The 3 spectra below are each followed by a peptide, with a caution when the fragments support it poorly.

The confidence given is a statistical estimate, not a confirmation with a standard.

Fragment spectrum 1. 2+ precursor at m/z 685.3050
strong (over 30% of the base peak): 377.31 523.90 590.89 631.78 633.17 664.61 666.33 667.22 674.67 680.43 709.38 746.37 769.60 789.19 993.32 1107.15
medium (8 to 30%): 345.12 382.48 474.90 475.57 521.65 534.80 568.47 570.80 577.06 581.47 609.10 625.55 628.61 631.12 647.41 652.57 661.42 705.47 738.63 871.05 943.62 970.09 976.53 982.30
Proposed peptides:
1. SWNSWQGFNPF | 99%
Formula: C66H80N16O17
Calculated mass: 1368.5887 Da
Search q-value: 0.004
Precursor neutral mass: 1368.595 Da
Marked peaks:
993.32 b8
377.31 y3
709.38 y6
789.19 b6
661.42 b5
581.47 y5
982.30 y8

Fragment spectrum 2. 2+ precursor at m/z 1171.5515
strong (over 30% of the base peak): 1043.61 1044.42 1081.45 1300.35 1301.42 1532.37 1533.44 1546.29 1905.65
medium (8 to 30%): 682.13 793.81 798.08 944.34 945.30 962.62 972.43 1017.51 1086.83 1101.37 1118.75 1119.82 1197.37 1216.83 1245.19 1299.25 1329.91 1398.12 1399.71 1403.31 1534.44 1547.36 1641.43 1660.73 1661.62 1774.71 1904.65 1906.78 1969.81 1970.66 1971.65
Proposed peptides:
1. DKEPDVLFVGDSMVQLMQQY | 55%
Precursor neutral mass: 2341.088 Da
Marked peaks:
1081.45 b19^2
1043.61 b9
1044.42 b9 M+1
1532.37 b14
1299.25 y11
944.34 b8
1197.37 b11-H2O
1904.65 b17
1660.73 b15
1969.81 y17
682.13 y5
1970.66 y17 M+1

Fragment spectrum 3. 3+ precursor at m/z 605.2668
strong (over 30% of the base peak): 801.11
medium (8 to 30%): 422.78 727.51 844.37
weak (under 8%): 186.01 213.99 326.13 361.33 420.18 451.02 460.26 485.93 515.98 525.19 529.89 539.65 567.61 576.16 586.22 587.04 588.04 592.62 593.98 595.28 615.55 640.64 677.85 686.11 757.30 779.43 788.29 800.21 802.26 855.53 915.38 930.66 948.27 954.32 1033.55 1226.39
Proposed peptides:
1. NVFVEFYAPWC[+71.0371]GHC[+71.0371] | 85%
Precursor neutral mass: 1812.779 Da
Marked peaks:
801.11 y12^2
727.51 y11^2
844.37 y6
422.78 y6^2
186.01 a2
213.99 b2
539.65 y8^2
677.85 y10^2
915.38 y7
361.33 b3
485.93 b8^2
460.26 b4

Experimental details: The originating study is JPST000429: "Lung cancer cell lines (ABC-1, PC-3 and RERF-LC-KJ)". In terms of species, the sample is from Homo sapiens. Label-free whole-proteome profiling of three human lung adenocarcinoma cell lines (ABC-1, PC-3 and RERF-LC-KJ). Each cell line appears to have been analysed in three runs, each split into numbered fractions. The sample was digested using trypsin. The measurements used LTQ Orbitrap as the mass spectrometer and CID for fragmentation. Fragment masses are of low resolution, good to about 0.5 m/z.